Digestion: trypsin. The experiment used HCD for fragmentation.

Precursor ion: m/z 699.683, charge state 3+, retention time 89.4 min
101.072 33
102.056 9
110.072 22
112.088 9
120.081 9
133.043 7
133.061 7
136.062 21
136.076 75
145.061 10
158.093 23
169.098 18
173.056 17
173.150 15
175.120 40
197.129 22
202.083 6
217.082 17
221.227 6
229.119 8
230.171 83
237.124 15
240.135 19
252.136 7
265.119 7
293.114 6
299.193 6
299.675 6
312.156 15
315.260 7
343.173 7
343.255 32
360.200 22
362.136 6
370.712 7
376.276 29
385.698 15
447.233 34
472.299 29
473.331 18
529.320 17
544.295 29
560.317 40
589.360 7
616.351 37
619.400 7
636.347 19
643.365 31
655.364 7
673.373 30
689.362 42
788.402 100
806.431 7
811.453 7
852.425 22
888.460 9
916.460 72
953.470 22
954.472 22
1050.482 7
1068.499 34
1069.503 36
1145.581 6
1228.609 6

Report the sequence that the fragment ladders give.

Precursor m/z 699.683, charge 3+, neutral mass 2096.027 Da.

y ions: C-terminus first, starting mass water plus a proton (19.018):
y1 175.120: +156.102 = R
y? 360.200: +185.080 = a gap (could be A + N, or G + Q, in either order)
y? 447.233: +87.033 = S
y? 560.317: +113.084 = L/I
y? 689.362: +129.045 = E
y? 852.425: +163.063 = Y
y? 953.470: +101.045 = T
y? 1068.499: +115.029 = D
Beyond the last y ion, up to the whole peptide (MH+): 1028.54 = an unresolved gap

The b-ion series, read from the N-terminus, with a start of 1.007 (one proton):
b1 343.255: +342.248 = L/I with the terminal +229.16
b2 472.299: +129.044 = E
b3 529.320: +57.021 = G
b4 616.351: +87.031 = S
b5 673.373: +57.022 = G
b6 788.402: +115.029 = D
b7 916.460: +128.058 = Q

Joining the ladders at b 916.460 and y 1068.499: 113.08 = L/I

Reading, N- to C-terminus: (tmt)-LEGSGDQLDTYELS[gap 185.080]R (unresolved stretches are given as masses). L stands for leucine or isoleucine, which have the same mass.

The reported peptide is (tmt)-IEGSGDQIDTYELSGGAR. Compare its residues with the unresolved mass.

GGA accounts for the 185.080 gap (calc. 185.080).
The peptide's calculated mass is 2096.022 Da.

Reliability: 99%
Identified fragments: y1 = 175.120 | y4 = 360.200 | y5 = 447.233 | y6 = 560.317 | y7 = 689.362 | y8 = 852.425 | y9 = 953.470 | y10 = 1068.499 | b1 = 343.255 | b2 = 472.299 | b3 = 529.320 | b4 = 616.351 | b5 = 673.373 | b6 = 788.402 | b7 = 916.460 | y1-NH3 = 158.093 | y4-NH3 = 343.173 | y10-H2O = 1050.482 | b5-H2O = 655.364 | a1 = 315.260 | a7 = 888.460 | internal-GS = 145.061 | internal-GD = 173.056 | internal-GSG = 202.083 | internal-DT = 217.082 | internal-ID = 229.119 | internal-TY-CO = 237.124 | internal-TY = 265.119 | internal-YE = 293.114 | imm. Q = 101.072 | imm. E = 102.056 | imm. R-NH3 = 112.088 | imm. Y = 136.076 | intact tag = 230.171 | y9 iso1 = 954.472 | y10 iso1 = 1069.503